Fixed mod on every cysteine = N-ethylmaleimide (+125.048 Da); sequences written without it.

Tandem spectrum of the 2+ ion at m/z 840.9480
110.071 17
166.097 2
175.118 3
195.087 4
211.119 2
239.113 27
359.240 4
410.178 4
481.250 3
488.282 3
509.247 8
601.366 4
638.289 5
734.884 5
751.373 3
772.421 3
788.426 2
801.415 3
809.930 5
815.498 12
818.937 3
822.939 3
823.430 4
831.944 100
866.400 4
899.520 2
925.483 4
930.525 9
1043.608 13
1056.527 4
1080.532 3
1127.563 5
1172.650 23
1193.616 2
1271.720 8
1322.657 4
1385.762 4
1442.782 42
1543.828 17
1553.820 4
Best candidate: HTGNVELDTIIEIAR
Conf.: very high
Alternative assignments: n/a
Modified residues: none
Calculated mass: 1679.8842 Da
Error: -1.7 ppm
Bond coverage: 12 of 14
Observed mass: 1679.881 Da
Fragment assignments: {"y1": 175.12, "y3": 359.24, "y4": 488.28, "y5": 601.37, "y7": 815.50, "y8": 930.53, "y9": 1043.61, "y10": 1172.65, "y11": 1271.72, "y12": 1385.76, "y13": 1442.78, "y14": 1543.83, "y14(2+)": 772.42, "b2": 239.11, "b4": 410.18, "b5": 509.25, "b6": 638.29, "b7": 751.37, "b8": 866.40, "b10": 1080.53, "b11": 1193.62, "b12": 1322.66, "a2": 211.12, "a5": 481.25, "precursor-H2O(2+)": 831.94, "immonium H": 110.07}

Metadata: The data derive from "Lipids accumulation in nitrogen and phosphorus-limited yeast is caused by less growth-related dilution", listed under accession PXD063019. Organisms in this study: Yarrowia lipolytica and Rhodotorula toruloides. Recorded for this sample: strain: IFO0880; material: cells; method: label-free data-dependent acquisition, Orbitrap Fusion Lumos. Peptides were generated by digestion with trypsin. Fragmentation mode: HCD.